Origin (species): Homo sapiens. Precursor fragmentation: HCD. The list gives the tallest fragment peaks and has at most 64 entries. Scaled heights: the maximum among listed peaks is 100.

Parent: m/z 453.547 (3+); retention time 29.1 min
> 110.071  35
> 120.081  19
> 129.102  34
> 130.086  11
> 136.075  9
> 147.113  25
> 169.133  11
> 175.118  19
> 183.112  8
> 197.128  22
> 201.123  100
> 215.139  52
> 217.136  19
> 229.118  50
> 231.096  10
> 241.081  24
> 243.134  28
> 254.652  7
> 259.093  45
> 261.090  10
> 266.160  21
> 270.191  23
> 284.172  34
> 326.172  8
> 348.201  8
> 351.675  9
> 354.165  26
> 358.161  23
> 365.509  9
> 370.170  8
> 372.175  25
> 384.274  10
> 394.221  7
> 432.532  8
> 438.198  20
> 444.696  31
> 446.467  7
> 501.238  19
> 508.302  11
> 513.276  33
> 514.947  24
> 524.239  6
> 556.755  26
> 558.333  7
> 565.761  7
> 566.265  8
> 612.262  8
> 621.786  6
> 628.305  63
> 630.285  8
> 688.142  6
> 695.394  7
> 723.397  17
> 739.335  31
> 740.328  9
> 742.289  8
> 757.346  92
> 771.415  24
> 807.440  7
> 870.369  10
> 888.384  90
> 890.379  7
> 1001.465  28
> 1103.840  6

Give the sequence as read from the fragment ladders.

In neutral form, the 3+ precursor at m/z 453.547 has a mass of 1357.619 Da.

The y ions, taken from the C-terminus, build up from water plus a proton (19.018):
y1 147.113: +128.095 = K
y2 284.172: +137.059 = H
y4 513.276: +229.104 = a gap consistent with Q + T
y5 628.305: +115.029 = D
y6 757.346: +129.041 = E
y7 888.384: +131.038 = M
y8 1001.465: +113.081 = L/I
Subtract the last y ion from the whole peptide (MH+): 357.16 = a stretch of undetermined residues

The b series is read from the N-terminus and starts from a proton (1.007):
b2 229.118: +228.111 = a gap consistent with D + L/I, or E + V, or M + P
b3 358.161: +129.043 = E

Reading, N- to C-terminus: {228.111}ELMED{229.104}HK (unresolved stretches are given as masses). Read L as L or I.

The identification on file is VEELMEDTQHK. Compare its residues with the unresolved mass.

228.111 = VE (calculated 228.111)
229.104 = TQ (calculated 229.106)
The whole peptide comes to 1357.618 Da, against 1357.619 measured.

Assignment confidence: very high
Peak annotations:
y1 147.11
y2 284.17
y4 513.28
y5 628.31
y6 757.35
y7 888.38
y7(2+) 444.70
y8 1001.47
y8(2+) 501.24
y9(2+) 565.76
y10(2+) 630.29
b2 229.12
b3 358.16
y1-H2O 129.10
y1-NH3 130.09
y2-H2O 266.16
y3-H2O 394.22
y6-H2O 739.34
y6-NH3 740.33
y6-H2O(2+) 370.17
y7-H2O 870.37
y9-H2O(2+) 556.76
a2 201.12
int EL-CO 215.14
int EE-CO 231.10
int EE-H2O 241.08
int EL 243.13
int EE 259.09
int ME 261.09
int EEL-H2O 354.17
int EEL 372.18
immonium H 110.07
y9(2+) iso1 566.27